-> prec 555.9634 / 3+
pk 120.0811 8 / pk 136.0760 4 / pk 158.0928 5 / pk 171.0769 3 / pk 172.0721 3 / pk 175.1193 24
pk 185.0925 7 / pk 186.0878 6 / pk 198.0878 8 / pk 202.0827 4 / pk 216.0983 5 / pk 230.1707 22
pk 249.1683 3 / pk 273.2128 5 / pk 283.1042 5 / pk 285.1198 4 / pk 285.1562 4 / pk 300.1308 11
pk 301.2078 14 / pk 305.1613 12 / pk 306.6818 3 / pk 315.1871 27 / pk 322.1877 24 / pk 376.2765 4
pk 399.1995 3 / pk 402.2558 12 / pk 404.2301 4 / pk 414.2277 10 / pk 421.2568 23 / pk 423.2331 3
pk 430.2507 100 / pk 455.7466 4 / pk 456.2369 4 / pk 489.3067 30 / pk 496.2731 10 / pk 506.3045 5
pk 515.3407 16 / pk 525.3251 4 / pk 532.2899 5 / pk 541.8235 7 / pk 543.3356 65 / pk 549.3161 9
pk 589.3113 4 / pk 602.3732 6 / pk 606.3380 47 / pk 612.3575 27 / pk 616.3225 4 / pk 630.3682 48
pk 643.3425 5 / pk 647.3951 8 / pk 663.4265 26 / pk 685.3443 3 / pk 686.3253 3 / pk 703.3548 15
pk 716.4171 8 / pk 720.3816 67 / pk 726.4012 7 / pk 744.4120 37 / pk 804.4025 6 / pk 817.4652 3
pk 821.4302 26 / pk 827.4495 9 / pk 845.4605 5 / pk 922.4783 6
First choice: [TMT6plex]-AEISNTTNGQVFR - confident, 99%
Calculated monoisotopic mass: 1664.8685 Da; Bond coverage: 12 of 12; Source protein: Bifunctional phosphoribosylaminoimidazole carboxylase/phosphoribosylaminoimidazole succinocarboxamide synthetase (Paics, Q9I7S8); Residues: 59-71; Protein's organism: Drosophila melanogaster; Neutral mass: 1664.868 Da
Identified fragments:
175.1193,y1
322.1877,y2
421.2568,y3
549.3161,y4
606.3380,y5
720.3816,y6
821.4302,y7
922.4783,y8
301.2078,b1
430.2507,b2
543.3356,b3
630.3682,b4
744.4120,b5
845.4605,b6
158.0928,y1-NH3
305.1613,y2-NH3
404.2301,y3-NH3
532.2899,y4-NH3
589.3113,y5-NH3
703.3548,y6-NH3
804.4025,y7-NH3
525.3251,b3-H2O
612.3575,b4-H2O
726.4012,b5-H2O
827.4495,b6-H2O
273.2128,a1
402.2558,a2
515.3407,a3
602.3732,a4
716.4171,a5
817.4652,a6
172.0721,int. NG
186.0878,int. GQ
198.0878,int. NT-H2O
202.0827,int. SN
216.0983,int. NT
285.1562,int. GQV
300.1308,int. NGQ
399.1995,int. NGQV
120.0811,immonium F
230.1707,tag ion

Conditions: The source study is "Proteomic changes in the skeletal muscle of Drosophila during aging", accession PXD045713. The sample under study is from Drosophila melanogaster. The sample: run type: fraction series; strain: w1118; material: thorax (skeletal muscle), male; mixed conditions: age 1 week and 8 weeks; fraction: 12. The proteins were cleaved with trypsin. MS2 spectra: HCD, acquired on Orbitrap Fusion.